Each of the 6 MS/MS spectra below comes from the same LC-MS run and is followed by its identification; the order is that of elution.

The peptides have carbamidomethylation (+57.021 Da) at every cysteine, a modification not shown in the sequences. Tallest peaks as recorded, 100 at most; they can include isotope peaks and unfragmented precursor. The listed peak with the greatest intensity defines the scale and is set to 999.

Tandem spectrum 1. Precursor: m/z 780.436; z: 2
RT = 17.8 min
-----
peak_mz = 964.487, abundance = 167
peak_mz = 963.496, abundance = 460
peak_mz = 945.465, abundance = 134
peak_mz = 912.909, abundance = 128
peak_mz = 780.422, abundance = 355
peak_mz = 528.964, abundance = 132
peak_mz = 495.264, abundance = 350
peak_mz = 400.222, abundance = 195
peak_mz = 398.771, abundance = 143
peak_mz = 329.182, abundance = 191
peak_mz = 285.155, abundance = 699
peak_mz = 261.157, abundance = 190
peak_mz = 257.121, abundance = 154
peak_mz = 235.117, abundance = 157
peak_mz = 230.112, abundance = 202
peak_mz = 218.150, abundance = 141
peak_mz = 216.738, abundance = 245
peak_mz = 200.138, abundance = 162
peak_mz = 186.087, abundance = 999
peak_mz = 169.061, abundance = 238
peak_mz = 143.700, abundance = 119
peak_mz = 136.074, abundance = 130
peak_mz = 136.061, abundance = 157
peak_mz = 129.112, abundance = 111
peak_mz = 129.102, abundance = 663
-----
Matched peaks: y1-H2O = 129.10; b2-NH3 = 169.06; b2 = 186.09; internal-AK = 200.14; internal-PH = 235.12; y2 = 261.16; b3 = 285.16; y4 = 495.26; y9 = 963.50
Putative IDs:
- GQVLAKPGSINPHNK	strong
Modified residues: none | Elemental formula: C68H114N22O20 | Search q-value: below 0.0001 | Protein: Elongation factor Tu (tufB, B4F1I0) | Protein positions: 290-304

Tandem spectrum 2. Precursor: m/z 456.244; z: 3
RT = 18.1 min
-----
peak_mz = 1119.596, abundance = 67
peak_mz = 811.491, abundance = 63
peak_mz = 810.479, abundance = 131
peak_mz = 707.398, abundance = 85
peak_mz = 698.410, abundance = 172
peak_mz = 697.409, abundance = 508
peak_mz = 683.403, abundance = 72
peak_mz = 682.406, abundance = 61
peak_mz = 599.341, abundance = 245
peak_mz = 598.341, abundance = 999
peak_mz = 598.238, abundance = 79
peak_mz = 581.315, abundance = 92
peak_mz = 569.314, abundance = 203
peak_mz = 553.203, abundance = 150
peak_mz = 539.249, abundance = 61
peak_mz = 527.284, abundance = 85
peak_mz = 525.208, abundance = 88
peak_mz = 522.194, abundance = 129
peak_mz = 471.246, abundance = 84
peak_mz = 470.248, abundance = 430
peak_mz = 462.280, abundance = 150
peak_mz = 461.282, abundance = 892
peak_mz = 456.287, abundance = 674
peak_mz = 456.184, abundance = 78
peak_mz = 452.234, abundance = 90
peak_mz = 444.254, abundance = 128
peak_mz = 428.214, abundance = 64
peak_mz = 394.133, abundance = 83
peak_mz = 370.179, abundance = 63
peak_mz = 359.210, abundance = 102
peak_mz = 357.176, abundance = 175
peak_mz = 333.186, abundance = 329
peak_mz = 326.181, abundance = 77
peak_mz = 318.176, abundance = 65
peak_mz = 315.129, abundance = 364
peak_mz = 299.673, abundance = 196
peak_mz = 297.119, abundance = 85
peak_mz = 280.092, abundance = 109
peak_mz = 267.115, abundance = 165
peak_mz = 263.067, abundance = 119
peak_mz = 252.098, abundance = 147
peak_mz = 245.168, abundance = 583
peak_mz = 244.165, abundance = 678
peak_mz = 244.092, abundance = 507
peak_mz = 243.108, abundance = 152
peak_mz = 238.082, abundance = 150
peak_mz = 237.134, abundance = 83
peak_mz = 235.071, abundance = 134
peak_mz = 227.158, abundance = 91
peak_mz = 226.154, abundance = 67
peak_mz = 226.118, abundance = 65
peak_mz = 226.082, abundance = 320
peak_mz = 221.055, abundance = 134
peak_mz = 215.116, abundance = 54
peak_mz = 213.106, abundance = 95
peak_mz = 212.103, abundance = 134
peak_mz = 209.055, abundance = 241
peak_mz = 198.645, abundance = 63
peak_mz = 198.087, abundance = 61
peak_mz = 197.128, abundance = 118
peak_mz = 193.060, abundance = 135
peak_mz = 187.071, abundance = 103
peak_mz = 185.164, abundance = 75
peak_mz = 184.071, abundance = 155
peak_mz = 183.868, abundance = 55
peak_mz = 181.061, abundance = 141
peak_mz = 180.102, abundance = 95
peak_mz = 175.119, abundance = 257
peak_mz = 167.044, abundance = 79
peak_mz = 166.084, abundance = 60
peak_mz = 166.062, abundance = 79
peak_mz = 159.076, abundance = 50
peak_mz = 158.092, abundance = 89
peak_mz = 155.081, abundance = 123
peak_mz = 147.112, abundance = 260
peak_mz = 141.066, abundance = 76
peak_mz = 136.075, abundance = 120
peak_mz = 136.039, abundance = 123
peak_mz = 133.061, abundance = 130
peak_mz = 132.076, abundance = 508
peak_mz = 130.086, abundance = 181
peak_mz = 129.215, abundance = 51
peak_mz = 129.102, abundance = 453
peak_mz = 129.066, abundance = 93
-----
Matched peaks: y1-H2O = 129.10; y1-NH3 = 130.09; y1 = 147.11; a2 = 215.12; b2-NH3 = 226.08; b2 = 243.11; b3-NH3 = 297.12; y5(2+) = 299.67; internal-QAD = 315.13; internal-DQL = 357.18; internal-ADQL = 428.21; y4-NH3 = 444.25; internal-HGTR = 452.23; y4 = 461.28; y5-NH3 = 581.32; y5 = 598.34; y5 iso1 = 599.34; y6 = 697.41; y6 iso1 = 698.41
Putative IDs:
- NQADQLVHGTRK	very strong
Modified residues: none | Elemental formula: C56H95N21O19 | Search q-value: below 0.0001 | Protein: Chaperone protein DnaK (dnaK, B4F2V5) | Protein positions: 537-548

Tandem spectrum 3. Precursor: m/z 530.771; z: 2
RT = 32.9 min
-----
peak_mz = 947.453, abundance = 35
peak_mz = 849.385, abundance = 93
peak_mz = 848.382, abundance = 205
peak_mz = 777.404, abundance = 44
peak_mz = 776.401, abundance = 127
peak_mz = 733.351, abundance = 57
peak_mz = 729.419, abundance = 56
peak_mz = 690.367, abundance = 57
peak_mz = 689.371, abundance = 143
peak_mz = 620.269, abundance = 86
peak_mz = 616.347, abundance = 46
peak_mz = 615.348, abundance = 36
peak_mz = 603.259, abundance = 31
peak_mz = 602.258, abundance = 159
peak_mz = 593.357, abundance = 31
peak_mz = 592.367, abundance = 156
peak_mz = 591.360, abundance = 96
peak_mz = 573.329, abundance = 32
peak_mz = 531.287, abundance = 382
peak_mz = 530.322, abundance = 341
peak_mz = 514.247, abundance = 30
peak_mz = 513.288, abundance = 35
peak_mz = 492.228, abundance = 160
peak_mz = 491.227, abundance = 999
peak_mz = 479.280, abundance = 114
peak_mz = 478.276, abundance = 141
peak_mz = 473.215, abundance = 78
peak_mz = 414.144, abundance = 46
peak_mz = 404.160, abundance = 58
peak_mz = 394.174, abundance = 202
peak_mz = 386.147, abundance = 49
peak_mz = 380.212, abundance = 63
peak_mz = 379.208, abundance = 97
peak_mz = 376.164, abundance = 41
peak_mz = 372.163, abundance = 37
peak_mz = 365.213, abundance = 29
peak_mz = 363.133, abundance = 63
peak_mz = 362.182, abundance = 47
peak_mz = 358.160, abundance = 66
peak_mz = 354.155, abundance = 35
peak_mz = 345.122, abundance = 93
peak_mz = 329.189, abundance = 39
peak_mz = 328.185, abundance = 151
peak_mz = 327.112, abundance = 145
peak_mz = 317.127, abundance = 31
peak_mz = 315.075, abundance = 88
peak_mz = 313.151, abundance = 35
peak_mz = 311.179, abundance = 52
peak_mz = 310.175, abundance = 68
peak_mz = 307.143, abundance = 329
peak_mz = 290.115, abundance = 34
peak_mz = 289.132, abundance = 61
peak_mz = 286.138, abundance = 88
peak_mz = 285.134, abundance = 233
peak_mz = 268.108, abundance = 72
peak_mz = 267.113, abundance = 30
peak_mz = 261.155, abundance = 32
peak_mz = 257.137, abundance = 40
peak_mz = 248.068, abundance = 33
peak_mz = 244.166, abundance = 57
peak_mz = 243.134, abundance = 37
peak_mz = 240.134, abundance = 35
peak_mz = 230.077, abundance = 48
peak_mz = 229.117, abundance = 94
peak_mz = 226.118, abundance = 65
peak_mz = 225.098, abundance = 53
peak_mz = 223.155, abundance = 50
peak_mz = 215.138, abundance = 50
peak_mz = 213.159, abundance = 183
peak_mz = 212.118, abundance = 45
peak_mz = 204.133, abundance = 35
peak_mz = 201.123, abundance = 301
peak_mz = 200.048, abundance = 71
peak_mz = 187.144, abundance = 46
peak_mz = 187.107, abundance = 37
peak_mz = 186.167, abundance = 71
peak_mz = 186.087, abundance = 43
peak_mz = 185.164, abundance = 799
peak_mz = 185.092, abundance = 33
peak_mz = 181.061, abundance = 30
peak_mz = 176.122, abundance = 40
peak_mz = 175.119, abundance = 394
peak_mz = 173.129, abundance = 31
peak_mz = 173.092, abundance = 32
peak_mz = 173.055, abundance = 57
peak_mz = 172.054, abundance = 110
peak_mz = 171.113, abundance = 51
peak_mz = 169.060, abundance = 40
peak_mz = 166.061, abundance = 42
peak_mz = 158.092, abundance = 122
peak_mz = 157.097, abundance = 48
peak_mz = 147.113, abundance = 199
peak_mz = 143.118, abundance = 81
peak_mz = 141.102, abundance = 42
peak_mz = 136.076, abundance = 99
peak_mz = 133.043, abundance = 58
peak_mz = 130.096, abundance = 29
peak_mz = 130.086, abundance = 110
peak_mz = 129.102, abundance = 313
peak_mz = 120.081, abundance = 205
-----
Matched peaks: y1-H2O = 129.10; y1-NH3 = 130.09; immonium C(cam) = 133.04; y1 = 147.11; a2 = 185.16; a2 iso1 = 186.17; b2 = 213.16; y2-H2O = 289.13; y2-NH3 = 290.12; y2 = 307.14; b3-H2O = 310.18; internal-PSC-H2O = 327.11; b3 = 328.19; b3 iso1 = 329.19; internal-PSC = 345.12; internal-DIE = 358.16; y3-H2O = 376.16; y3 = 394.17; y4-H2O = 473.22; y4 = 491.23; y4 iso1 = 492.23; y5-H2O = 602.26; y5-H2O iso1 = 603.26; y5 = 620.27; y6 = 733.35; y7 = 848.38; y7 iso1 = 849.39; y8 = 947.45
Putative IDs:
- LVDIEPSCK	very strong
Modified residues: only the fixed ones | Elemental formula: C45H77N11O16S | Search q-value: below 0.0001 | Protein: Phage protein (PMI3495, B4F2R1) | Protein positions: 39-47
Looks chimeric with: DGGTHLVGFR (2+, m/z 529.77): b2 = 173.06; y1 = 175.12; b3 = 230.08; y3 = 379.21; y4 = 478.28; y5 = 591.36

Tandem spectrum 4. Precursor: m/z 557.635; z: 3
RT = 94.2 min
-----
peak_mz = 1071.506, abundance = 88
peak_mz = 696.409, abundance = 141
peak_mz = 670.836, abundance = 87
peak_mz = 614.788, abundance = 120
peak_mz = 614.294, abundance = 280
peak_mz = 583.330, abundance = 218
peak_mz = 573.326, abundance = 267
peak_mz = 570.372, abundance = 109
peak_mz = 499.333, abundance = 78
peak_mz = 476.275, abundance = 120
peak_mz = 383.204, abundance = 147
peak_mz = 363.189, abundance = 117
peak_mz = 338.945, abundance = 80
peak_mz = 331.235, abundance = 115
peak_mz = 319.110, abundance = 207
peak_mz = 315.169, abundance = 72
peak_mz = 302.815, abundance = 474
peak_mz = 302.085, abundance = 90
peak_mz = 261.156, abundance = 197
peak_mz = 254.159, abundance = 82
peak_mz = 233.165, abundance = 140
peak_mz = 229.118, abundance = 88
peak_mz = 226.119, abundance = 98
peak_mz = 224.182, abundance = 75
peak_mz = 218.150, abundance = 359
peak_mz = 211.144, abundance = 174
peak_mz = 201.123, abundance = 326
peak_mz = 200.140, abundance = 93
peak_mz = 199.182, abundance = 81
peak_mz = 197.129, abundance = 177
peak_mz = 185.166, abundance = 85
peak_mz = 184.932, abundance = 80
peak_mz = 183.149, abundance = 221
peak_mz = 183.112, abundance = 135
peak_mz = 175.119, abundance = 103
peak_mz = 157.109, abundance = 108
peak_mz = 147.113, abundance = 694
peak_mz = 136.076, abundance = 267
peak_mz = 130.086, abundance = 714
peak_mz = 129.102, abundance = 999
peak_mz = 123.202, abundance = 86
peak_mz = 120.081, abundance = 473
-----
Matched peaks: y1-H2O = 129.10; y1-NH3 = 130.09; y1 = 147.11; y2-H2O = 200.14; y2-NH3 = 201.12; y2 = 218.15; b2 = 254.16; y3 = 331.24; b3 = 383.20; b10(2+) = 614.29; b11(2+) = 670.84
Putative IDs:
- RPEMRDELAELLAK	strong
Modified residues: none | Elemental formula: C71H123N21O23S | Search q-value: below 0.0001 | Protein: Acetyl-coenzyme A carboxylase carboxyl transferase subunit beta (accD, B4EZF5) | Protein positions: 265-278

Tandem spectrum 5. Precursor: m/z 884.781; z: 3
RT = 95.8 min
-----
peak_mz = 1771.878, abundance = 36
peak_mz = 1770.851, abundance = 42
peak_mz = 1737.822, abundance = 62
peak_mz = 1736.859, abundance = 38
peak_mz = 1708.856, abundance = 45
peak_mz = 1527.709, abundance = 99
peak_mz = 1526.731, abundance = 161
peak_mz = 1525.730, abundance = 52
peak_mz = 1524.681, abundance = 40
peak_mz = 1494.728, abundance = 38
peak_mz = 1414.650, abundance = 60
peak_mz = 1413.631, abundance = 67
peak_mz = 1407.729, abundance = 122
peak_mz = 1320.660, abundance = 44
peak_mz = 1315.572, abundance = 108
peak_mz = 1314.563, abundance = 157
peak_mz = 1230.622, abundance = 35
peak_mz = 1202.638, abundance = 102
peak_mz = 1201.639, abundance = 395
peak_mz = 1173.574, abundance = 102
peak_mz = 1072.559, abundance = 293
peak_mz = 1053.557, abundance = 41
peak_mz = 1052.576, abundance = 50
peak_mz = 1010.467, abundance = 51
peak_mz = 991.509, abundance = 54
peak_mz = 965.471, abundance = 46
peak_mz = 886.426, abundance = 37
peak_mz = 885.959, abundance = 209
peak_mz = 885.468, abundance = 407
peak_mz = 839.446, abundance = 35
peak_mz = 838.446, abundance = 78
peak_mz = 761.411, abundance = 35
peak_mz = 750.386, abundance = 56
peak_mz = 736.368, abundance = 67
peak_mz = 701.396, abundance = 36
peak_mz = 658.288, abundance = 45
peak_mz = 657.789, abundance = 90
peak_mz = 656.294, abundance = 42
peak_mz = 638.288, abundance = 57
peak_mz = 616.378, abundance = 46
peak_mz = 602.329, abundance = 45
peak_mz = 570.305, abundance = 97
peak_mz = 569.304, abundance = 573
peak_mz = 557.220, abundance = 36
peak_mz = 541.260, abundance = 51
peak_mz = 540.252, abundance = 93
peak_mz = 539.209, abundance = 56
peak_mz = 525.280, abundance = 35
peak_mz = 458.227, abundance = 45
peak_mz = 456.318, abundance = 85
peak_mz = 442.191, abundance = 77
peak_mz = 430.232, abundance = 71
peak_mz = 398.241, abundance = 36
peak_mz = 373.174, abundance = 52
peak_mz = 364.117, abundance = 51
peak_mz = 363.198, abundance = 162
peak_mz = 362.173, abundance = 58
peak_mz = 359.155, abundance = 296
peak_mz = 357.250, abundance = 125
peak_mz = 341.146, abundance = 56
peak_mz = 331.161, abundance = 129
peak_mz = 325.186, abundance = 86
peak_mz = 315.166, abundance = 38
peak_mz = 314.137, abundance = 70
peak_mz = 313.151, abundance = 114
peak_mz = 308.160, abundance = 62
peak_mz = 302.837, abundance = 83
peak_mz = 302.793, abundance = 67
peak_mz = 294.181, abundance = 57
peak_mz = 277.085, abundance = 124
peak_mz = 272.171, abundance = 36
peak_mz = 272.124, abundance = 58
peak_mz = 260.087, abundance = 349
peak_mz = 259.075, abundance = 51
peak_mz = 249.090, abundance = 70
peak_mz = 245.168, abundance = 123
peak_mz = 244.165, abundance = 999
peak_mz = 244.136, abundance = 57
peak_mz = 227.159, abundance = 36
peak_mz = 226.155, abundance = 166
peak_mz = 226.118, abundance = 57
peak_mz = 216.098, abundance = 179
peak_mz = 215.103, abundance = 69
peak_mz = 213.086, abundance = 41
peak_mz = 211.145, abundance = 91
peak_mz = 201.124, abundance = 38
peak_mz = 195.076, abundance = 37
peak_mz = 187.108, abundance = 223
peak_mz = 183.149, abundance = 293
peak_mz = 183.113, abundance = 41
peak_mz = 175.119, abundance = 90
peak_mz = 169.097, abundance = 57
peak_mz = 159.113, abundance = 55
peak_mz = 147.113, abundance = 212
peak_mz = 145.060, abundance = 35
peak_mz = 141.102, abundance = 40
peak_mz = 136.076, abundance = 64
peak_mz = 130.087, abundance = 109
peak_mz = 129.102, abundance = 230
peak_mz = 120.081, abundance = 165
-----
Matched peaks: y1-H2O = 129.10; y1-NH3 = 130.09; immonium Y = 136.08; y1 = 147.11; a2 = 159.11; b2-H2O = 169.10; b2 = 187.11; b3-H2O = 226.12; y2-H2O = 226.16; y2-H2O iso1 = 227.16; y2 = 244.17; y2 iso1 = 245.17; internal-SGD = 260.09; internal-GDV = 272.12; internal-TNP = 313.15; internal-VTN = 315.17; internal-NPI = 325.19; a4 = 331.16; b4-H2O = 341.15; y3 = 357.25; b4 = 359.16; internal-GDVT = 373.17; a5 = 430.23; y4 = 456.32; b5 = 458.23; internal-PGGGRD = 540.25; internal-PGGGRD iso1 = 541.26; b7-NH3 = 656.29; y11 = 1230.62
Putative IDs:
- VSGDVTNPIPGGGRDPVYNEGDVLPK	strong
Modified residues: none | Elemental formula: C115H182N32O40 | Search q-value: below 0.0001 | Protein: Chemotaxis protein (Motility protein B) (motB, B4EYQ4) | Protein positions: 74-99

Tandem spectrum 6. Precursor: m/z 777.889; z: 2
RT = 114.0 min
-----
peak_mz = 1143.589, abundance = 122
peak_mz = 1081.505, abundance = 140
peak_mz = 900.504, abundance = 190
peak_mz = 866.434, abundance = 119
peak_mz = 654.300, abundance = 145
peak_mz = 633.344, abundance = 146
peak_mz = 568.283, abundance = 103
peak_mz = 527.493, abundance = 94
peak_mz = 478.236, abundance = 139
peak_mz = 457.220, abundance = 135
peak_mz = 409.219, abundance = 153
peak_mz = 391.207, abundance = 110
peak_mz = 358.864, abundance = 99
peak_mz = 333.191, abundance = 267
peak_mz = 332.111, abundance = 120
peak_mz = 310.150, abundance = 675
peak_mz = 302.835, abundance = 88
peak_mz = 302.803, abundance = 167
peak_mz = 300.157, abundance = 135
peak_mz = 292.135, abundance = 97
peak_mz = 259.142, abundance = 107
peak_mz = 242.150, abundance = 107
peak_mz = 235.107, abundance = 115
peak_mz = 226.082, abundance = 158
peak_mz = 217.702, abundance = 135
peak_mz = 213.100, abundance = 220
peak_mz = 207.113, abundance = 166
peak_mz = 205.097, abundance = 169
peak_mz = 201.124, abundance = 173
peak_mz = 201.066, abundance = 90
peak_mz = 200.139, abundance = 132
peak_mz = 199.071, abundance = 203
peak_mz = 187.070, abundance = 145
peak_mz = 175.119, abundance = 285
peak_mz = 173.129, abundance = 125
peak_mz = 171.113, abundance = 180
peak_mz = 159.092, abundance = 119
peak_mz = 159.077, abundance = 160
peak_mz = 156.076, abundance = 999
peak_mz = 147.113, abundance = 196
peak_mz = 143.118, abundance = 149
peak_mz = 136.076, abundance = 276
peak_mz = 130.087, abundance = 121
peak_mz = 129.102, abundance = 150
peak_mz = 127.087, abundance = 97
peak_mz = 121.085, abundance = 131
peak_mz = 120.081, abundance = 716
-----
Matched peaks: immonium F = 120.08; immonium F iso1 = 121.09; y1 = 156.08; a2 = 159.08; b2 = 187.07; y2 = 213.10; b3 = 300.16; y3 = 310.15; y4 = 457.22
Putative IDs:
- EGIHSFTLVNFPGH	strong
Modified residues: none | Elemental formula: C72H103N19O20 | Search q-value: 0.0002 | Protein: Adenine phosphoribosyltransferase (apt, B4EU76) | Protein positions: 170-183

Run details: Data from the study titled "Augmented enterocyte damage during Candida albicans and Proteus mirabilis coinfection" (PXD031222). The study's record names Candida albicans and Proteus mirabilis HI4320. Recorded for this sample: strain: HI4320; medium: KBM cell culture medium; treatment: none (unconditioned medium); time: 5 h. Proteolysis: trypsin. The data come from Q Exactive HF.